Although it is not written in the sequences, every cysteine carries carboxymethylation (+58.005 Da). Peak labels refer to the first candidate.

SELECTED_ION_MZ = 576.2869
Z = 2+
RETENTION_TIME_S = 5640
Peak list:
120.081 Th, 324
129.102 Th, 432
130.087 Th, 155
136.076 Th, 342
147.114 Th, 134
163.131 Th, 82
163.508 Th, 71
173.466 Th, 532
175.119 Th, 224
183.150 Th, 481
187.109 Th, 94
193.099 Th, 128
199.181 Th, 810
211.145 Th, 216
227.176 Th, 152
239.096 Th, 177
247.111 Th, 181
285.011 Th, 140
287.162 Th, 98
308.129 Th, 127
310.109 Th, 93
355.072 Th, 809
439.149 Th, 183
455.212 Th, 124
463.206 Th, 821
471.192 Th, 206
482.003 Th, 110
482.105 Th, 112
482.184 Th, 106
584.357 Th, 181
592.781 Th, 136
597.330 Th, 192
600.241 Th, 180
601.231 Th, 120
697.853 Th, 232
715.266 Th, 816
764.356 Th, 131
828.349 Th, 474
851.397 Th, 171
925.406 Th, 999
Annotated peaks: 147.114 (y1), 308.129 (y2), 471.192 (y3), 600.241 (y4), 715.266 (y5), 828.349 (y6), 925.406 (y7), 463.206 (y7²⁺), 227.176 (b2), 129.102 (y1-H2O), 130.087 (y1-NH3), 199.181 (a2), 183.150 (int. IP-CO), 211.145 (int. IP), 136.076 (Y immonium)
Suggested sequence: LIPIDEYCK
Confidence in the match: 99%
Modified residues: only the fixed ones
Share of listed intensity explained: 57%
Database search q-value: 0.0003
From protein: SH3 and PX domain-containing protein 2B (SH3PXD2B, A1X283)
Position in protein: 95-103
Organism: Homo sapiens

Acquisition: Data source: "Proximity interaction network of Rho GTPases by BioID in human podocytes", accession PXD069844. Derived from Homo sapiens. enzyme=trypsin. Acquisition instrument: Orbitrap Fusion.